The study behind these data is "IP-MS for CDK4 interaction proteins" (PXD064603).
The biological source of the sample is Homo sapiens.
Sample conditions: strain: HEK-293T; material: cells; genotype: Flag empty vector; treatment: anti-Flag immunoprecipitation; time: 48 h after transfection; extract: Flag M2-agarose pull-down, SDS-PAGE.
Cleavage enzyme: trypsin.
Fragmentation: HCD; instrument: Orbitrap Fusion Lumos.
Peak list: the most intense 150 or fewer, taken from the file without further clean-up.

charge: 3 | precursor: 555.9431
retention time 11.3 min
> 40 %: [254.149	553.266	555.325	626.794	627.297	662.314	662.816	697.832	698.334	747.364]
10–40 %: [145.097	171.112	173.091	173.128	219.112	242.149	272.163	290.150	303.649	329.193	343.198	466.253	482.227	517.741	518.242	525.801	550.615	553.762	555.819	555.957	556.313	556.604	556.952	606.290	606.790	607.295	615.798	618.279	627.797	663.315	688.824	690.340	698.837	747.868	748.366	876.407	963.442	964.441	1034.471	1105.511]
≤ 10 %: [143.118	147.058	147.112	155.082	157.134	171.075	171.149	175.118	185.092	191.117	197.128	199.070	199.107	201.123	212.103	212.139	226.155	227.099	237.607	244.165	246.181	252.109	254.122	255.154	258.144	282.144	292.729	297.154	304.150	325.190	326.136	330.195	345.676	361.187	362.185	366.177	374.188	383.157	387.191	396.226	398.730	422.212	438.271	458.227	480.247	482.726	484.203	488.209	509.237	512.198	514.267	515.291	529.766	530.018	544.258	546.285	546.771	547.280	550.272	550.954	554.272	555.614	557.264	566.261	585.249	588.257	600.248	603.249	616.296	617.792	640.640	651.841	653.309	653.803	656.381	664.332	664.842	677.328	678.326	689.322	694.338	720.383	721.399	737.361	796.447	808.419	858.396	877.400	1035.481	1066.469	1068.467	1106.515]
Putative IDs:
1. ATVAAFAASEGHSH[+57.0215]PR [0.35]
Ions assigned:
  143.118 int VA-CO
  145.097 a2+
  155.082 b2-H2O+
  171.112 int VA
  173.091 b2+
  173.128 int TV-CO
  175.118 y1+
  191.117 int AF-CO
  201.123 int TV
  219.112 int AF
  242.149 int VAA
  244.165 a3+
  254.149 b3-H2O+
  255.154 b3-H2O+ iso1
  272.163 b3+
  290.150 int AAF
  325.190 b4-H2O+
  343.198 b4+
  345.676 y5++
  361.187 int AAFA
  374.188 y6++
  396.226 b5-H2O+
  466.253 y3+
  482.227 y8++
  482.726 y8++ iso1
  509.237 y9-NH3++
  517.741 y9++
  518.242 y9++ iso1
  544.258 y10-H2O++
  550.272 parent-NH3+++
  553.266 y10++
  617.792 y11-H2O++
  618.279 y11-NH3++
  626.794 y11++
  627.297 y11++ iso1
  627.797 y11++ iso2
  653.309 y12-H2O++
  653.803 y12-NH3++
  662.314 y12++
  662.816 y12++ iso1
  663.315 y12++ iso2
  688.824 b14-H2O++
  689.322 b14-H2O++ iso1
  690.340 y5+
  697.832 b14++
  698.334 b14++ iso1
  698.837 b14++ iso2
  737.361 b15-H2O++
  747.364 y6+
  748.366 y6+ iso1
  858.396 y7-H2O+
  876.407 y7+
  963.442 y8+
  964.441 y8+ iso1
  1034.471 y9+
  1035.481 y9+ iso1
  1105.511 y10+
  1106.515 y10+ iso1